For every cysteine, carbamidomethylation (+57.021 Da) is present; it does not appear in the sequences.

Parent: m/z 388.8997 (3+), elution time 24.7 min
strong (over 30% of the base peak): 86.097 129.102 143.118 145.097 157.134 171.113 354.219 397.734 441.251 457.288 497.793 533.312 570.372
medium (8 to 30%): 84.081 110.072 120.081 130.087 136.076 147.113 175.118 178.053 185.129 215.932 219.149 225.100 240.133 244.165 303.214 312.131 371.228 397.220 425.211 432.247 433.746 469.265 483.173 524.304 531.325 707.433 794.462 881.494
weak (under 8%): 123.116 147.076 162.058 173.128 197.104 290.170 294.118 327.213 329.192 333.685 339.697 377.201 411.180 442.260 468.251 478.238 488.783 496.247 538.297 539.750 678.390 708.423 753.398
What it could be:
1. VALSSHLGRPK - 0.99
Bond coverage: 9 of 10
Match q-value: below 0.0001
Protein match: Phosphoglycerate kinase (Esi_0151_0005, D8LFP9)
Taxon: Ectocarpus siliculosus
Stretches of unproven order: G8-R9
Assignments: {"immonium K-NH3": 84.081, "immonium L/I": 86.097, "immonium H": 110.072, "y1-H2O": 129.102, "y1-NH3": 130.087, "a2": 143.118, "y1": 147.113, "int(AL-CO)": 157.134, "b2": 171.113, "int(AL)": 185.129, "int(SH-CO)": 197.104, "int(SH)": 225.100, "y2": 244.165, "int(SSH-H2O)": 294.118, "int(SSH)": 312.131, "int(LGR)": 327.213, "y6 2+": 354.219, "b4": 371.228, "y7 2+": 397.734, "int(LSSH)": 425.211, "y8-H2O 2+": 432.247, "y8 2+": 441.251, "y4": 457.288, "y9-H2O 2+": 488.783, "y9 2+": 497.793, "y10-H2O 2+": 524.304, "y10 2+": 533.312, "y5": 570.372, "y6": 707.433, "y7": 794.462, "y8": 881.494}

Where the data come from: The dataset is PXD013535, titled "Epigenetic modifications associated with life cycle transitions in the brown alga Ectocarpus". The sample under study is from Ectocarpus siliculosus. Histones acid-extracted from isolated nuclei, TCA-precipitated, separated on 14% SDS-PAGE; bands excised and digested with trypsin/LysC (or chymotrypsin, ArgC, elastase); nanoLC-MS/MS on Q Exactive HF-X or TripleTOF 6600, Mascot search. Experimental condition: strain: Ec32; material: histones from isolated nuclei; extract: acid-extracted histones, SDS-PAGE gel band, protease digest. Protein digestion was performed with trypsin. For these measurements the instrument was Q Exactive HF-X and fragmentation was done by HCD.